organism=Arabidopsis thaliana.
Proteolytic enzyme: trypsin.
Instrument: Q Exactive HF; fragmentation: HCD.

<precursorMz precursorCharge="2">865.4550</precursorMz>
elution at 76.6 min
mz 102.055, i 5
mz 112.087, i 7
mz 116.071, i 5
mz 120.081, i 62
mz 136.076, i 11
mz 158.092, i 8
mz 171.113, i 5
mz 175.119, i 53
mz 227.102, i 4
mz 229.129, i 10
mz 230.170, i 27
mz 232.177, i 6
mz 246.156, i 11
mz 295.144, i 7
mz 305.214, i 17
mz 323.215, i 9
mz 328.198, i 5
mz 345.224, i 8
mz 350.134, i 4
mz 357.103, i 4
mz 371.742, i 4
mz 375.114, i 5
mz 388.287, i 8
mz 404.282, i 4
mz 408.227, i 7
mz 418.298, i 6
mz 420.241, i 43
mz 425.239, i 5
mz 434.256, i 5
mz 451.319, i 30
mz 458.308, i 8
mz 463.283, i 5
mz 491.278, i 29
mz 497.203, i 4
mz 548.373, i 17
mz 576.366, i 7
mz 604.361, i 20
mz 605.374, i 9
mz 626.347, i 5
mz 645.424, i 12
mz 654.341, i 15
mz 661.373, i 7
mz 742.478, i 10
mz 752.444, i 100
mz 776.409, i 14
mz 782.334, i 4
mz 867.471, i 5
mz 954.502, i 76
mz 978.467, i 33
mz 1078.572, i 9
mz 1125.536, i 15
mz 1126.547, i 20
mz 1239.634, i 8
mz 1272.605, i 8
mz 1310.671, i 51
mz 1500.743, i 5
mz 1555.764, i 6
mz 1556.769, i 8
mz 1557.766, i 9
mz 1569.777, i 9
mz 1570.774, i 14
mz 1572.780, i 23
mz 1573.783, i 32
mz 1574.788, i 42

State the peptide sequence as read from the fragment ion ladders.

The precursor's neutral mass is 1728.895 Da, given m/z 865.4550 and charge 2+.

Here is the y series, read from the C-terminus and starting from water plus a proton (19.018):
y1 175.119: +156.101 = R
y2 246.156: +71.037 = A
y3 345.224: +99.068 = V
y4 458.308: +113.084 = L/I
y5 605.374: +147.066 = F
y6 752.444: +147.070 = F
y7 867.471: +115.027 = D
y8 954.502: +87.031 = S
y10 1126.547: +172.045 = a gap (could be D + G, in either order)
y11 1239.634: +113.087 = L/I
y12 1310.671: +71.037 = A
From the end of the y ladder to the whole peptide (MH+): 419.23 = D with the terminal +304.21

b series, reading in from the N-terminus, initial value a proton (1.007):
b1 420.241: +419.234 = D with the terminal +304.21
b2 491.278: +71.037 = A
b3 604.361: +113.083 = L/I
b5 776.409: +172.048 = a gap (could be D + G, in either order)
b7 978.467: +202.058 = a gap (could be A + M, or D + S, in either order)
b8 1125.536: +147.069 = F
b9 1272.605: +147.069 = F

What the steps support is (tmtpro)-DAL[172.048 Da]SDFFLVAR; they leave the rest open. L = Leu or Ile.

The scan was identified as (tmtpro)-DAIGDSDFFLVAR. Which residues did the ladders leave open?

Gap 172.048 -> GD (172.048)
Peptide mass: 1728.901 Da (calculated).

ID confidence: 0.99
Identified fragments: 752.44 y6 | 954.50 y8 | 120.08 Imm-F | 175.12 y1 | 1310.67 y12 | 420.24 b1 | 978.47 b7 | 491.28 b2 | 604.36 b3 | 1126.55 y10 | 305.21 whole tag | 1125.54 b8 | 776.41 b5 | 246.16 y2 | 229.13 y2-NH3 | 605.37 y5 | 1239.63 y11 | 158.09 y1-NH3 | 458.31 y4 | 1272.61 b9 | 345.22 y3 | 295.14 internal FF | 576.37 a3 | 408.23 internal FFL | 112.09 Imm-R-NH3 | 328.20 y3-NH3 | 463.28 a2 | 867.47 y7 | 375.11 internal GDSD | 171.11 internal IG | 497.20 internal SDFF | 350.13 internal SDF